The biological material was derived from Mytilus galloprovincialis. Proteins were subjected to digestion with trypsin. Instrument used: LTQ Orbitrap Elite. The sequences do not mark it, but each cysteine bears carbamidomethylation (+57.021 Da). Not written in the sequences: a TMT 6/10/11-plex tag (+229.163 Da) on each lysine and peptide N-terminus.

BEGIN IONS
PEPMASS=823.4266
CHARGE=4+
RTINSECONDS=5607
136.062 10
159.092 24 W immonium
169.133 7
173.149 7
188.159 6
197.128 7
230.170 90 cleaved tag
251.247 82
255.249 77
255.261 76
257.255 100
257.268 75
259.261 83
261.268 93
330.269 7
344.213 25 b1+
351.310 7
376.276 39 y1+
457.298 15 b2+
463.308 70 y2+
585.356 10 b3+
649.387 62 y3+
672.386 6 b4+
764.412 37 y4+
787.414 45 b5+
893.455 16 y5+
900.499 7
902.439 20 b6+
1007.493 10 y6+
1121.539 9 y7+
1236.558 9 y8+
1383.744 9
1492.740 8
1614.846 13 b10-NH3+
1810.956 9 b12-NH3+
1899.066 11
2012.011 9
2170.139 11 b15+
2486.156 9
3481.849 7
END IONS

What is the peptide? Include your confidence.
- NLQSDDRESKPVVQDNNEDWSK 0.99

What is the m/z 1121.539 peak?
The peak at m/z 1121.539 is y7+: the last 7 residues (NNEDWSK), charge 1+.

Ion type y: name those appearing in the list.
y1, y2, y3, y4, y5, y6, y7 and y8.

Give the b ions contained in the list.
b1, b2, b3, b4, b5, b6 and b15.